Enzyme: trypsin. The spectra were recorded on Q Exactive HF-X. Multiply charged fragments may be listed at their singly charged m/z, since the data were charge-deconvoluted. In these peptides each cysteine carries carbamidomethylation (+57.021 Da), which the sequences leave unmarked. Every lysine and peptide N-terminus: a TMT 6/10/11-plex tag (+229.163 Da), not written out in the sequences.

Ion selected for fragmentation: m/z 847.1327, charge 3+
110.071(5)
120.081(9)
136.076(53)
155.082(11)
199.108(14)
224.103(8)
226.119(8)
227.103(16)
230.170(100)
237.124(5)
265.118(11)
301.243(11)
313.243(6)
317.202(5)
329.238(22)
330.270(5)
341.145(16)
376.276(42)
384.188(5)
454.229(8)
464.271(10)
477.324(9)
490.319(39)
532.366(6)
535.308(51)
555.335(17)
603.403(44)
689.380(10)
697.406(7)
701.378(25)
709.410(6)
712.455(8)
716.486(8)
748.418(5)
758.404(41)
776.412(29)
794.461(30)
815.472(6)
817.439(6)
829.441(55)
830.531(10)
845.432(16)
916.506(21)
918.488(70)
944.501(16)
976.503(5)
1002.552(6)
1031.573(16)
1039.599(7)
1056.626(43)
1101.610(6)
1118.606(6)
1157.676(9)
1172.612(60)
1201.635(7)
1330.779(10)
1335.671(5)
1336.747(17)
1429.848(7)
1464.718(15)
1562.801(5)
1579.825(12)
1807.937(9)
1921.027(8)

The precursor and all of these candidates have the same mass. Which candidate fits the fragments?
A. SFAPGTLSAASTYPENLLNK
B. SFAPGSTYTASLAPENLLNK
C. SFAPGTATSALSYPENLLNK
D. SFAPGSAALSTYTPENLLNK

D (SFAPGSAALSTYTPENLLNK).

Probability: 0.99
Peaks accounted for: {"120.081": "immonium F", "136.076": "immonium Y", "155.082": "internal-PG", "199.108": "internal-TP", "226.119": "internal-APG", "227.103": "internal-PE", "230.170": "cleaved tag", "237.124": "internal-TY-CO", "265.118": "internal-TY", "317.202": "b1", "341.145": "internal-PEN", "376.276": "y1", "384.188": "internal-PGSAA", "454.229": "internal-PENL", "464.271": "b2", "490.319": "y2", "535.308": "b3", "603.403": "y3", "689.380": "b5", "716.486": "y4", "748.418": "a6", "758.404": "b6-H2O", "776.412": "b6", "829.441": "b7-H2O", "830.531": "y5", "918.488": "b8", "1031.573": "b9", "1039.599": "y7-NH3", "1056.626": "y7", "1118.606": "b10", "1157.676": "y8", "1201.635": "b11-H2O", "1562.801": "b14-H2O"}